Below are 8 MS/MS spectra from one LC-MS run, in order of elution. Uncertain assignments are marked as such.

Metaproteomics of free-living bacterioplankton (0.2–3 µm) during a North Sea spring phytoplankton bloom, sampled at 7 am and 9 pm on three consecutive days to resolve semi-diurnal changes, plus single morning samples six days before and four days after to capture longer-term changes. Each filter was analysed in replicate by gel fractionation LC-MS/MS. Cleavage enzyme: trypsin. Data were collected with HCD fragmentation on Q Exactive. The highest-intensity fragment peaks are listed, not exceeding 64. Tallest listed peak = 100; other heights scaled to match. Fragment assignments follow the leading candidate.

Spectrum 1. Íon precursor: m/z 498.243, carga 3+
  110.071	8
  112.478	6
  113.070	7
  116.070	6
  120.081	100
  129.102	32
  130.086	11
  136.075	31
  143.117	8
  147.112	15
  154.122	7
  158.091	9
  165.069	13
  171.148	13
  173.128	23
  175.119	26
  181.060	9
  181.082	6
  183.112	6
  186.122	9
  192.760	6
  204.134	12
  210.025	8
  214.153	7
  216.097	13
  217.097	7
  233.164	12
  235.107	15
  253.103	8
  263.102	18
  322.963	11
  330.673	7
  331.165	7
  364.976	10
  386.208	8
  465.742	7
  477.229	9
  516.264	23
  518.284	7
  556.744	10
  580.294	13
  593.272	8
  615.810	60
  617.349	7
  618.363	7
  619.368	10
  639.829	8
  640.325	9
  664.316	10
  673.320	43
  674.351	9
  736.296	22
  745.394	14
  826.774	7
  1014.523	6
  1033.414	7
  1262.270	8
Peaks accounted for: y1 175.119 | y8^2 465.742 | y9^2 516.264 | y10^2 580.294 | y11^2 615.810 | y12^2 673.320 | b2 263.102 | y1-NH3 158.091 | y12-H2O^2 664.316 | a2 235.107 | imm(F) 120.081
Sequence: FDAQTGADREVQR
Est. probability: 0.95
Runners-up: n/a

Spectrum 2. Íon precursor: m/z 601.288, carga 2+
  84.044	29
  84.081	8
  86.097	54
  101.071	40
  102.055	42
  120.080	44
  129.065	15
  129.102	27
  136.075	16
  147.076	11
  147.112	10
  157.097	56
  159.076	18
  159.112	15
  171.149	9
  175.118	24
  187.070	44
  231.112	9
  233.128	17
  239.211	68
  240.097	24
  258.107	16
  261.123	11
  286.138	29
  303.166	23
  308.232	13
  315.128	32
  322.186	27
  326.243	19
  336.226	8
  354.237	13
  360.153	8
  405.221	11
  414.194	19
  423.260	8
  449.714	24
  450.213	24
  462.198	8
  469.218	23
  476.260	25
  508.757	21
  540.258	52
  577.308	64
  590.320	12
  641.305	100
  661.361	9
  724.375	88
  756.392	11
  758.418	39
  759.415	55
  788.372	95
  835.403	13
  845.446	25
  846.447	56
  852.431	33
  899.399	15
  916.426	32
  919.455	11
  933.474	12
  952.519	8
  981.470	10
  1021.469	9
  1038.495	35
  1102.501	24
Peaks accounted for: y1 175.118 | y2 322.186 | y3 469.218 | y4 540.258 | y5 641.305 | y6 788.372 | y7 916.426 | y9 1102.501 | b2 157.097 | b3 286.138 | b4 414.194 | y3-CH4SO 405.221 | y4-CH4SO 476.260 | y5-CH4SO 577.308 | y6-CH4SO 724.375 | y7-CH4SO 852.431 | y7-NH3 899.399 | y7-H2O^2 449.714 | y8-CH4SO 981.470 | y9-CH4SO 1038.495 | a2 129.102 | internal-GEQ 315.128 | internal-GEQF 462.198 | imm(E-H2O) 84.044 | imm(Q) 101.071 | imm(E) 102.055 | imm(F) 120.080 | y7-H2O^2 13C 450.213
Sequence: VGEQFTAM(+15.99)FR
Est. probability: 0.99
Runners-up: n/a

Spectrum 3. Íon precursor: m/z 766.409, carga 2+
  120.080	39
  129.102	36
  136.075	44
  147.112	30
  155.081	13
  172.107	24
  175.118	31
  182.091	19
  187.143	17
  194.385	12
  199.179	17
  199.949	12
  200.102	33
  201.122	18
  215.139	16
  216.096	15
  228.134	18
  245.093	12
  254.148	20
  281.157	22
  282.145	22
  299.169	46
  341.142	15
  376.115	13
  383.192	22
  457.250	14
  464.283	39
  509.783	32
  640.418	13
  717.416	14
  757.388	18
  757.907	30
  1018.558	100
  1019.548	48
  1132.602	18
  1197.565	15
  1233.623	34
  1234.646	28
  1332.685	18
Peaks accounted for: y1 147.112 | y4 464.283 | y9 1018.558 | y9^2 509.783 | y10 1132.602 | y11 1233.623 | y12 1332.685 | b2 200.102 | b3 299.169 | y1-H2O 129.102 | b2-H2O 182.091 | b3-H2O 281.157 | b3-NH3 282.145 | b4-NH3 383.192 | b11-H2O 1197.565 | a2 172.107 | prec-H2O^2 757.388 | prec-NH3^2 757.907 | internal-TI-CO 187.143 | internal-VT 201.122 | internal-TI 215.139 | internal-TN 216.096 | internal-NPE 341.142 | imm(F) 120.080
Sequence: QAVTNPENTIFAVK
Est. probability: 0.90
Runners-up: n/a

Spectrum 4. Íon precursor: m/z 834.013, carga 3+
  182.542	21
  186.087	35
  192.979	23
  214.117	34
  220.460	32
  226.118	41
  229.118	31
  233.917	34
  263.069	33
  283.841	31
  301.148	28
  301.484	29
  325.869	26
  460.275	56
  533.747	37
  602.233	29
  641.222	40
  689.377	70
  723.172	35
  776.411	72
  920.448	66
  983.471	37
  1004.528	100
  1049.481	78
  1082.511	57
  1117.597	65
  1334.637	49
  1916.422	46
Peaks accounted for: y4 460.275 | y6 689.377 | y8 920.448 | b2 186.087 | internal-ATQ 301.148
Sequence: NADM(+15.99)SEDMQQDAIDC(+57.02)ATQALEK
Est. probability: 0.30
Runners-up: NADMSEDM(+15.99)QQDAIDC(+57.02)ATQALEK - 0.30

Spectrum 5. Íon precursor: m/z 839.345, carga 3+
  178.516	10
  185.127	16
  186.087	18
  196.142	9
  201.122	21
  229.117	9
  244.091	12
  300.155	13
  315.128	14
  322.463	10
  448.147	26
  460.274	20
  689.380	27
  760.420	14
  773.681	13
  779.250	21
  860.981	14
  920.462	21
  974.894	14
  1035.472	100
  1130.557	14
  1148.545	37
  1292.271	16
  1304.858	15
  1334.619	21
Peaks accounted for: y4 460.274 | y6 689.380 | y7 760.420 | y9 1035.472 | y12 1334.619 | b2 186.087 | b4 448.147 | b7 779.250 | internal-AI 185.127 | internal-ID-CO 201.122 | internal-ID 229.117 | internal-QD 244.091 | internal-DAI 300.155 | internal-QDA 315.128
Sequence: NADM(+15.99)SEDM(+15.99)QQDAIDC(+57.02)ATQALEK
Est. probability: 0.90
Runners-up: n/a

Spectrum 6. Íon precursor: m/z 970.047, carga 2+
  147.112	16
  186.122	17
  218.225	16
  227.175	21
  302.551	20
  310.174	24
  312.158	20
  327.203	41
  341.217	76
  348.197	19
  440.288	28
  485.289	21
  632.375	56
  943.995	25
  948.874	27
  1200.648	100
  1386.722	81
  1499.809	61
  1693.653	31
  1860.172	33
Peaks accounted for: y1 147.112 | y6 632.375 | y11 1200.648 | y13 1386.722 | y14 1499.809 | b2 227.175 | b3 341.217 | b4 440.288 | internal-KG 186.122 | internal-INV 327.203
Sequence: IINVIGEPVDEKGPIFAK
Est. probability: 0.90
Runners-up: n/a

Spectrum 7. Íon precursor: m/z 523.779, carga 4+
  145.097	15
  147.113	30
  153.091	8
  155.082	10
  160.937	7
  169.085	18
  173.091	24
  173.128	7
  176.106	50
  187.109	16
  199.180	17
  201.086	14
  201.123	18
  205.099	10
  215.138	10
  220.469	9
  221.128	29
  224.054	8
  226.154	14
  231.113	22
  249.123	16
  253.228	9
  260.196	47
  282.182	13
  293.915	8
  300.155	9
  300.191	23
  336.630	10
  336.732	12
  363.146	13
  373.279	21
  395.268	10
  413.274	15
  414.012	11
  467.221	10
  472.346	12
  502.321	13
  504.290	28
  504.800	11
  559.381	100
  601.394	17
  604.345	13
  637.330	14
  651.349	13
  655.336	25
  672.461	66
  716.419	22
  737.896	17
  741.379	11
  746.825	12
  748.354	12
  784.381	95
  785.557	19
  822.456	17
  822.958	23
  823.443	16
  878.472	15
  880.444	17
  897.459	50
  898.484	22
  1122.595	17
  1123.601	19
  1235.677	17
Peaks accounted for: y1 147.113 | y2 260.196 | y3 373.279 | y4 502.321 | y5 601.394 | y6 716.419 | y8^2 504.290 | y9 1122.595 | y10 1235.677 | y14^2 822.456 | b2 249.123 | y15-NH3^2 878.472 | b2-H2O 231.113 | a2 221.128 | internal-EGI 300.155 | internal-THID 467.221 | y14^2 13C 822.958 | y9 13C 1123.601
Sequence: FTAEGITHIDYKDVELLK
Est. probability: 0.99
Runners-up: n/a

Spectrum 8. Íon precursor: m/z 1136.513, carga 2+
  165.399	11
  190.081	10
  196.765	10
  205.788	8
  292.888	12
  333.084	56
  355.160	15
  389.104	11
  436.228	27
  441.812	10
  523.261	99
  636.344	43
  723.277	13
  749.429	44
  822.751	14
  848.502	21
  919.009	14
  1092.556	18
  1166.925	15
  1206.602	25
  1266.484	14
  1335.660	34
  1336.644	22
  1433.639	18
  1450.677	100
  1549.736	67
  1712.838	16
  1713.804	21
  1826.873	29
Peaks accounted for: y4 436.228 | y5 523.261 | y6 636.344 | y7 749.429 | y8 848.502 | y10 1092.556 | y11 1206.602 | y12 1335.660 | y13 1450.677 | y14 1549.736 | y15 1712.838 | y16 1826.873 | b3 333.084 | b6 723.277 | y13-NH3 1433.639
Sequence: DGC(+57.02)LNYVDENDEVLISGFGR
Est. probability: 0.99
Runners-up: n/a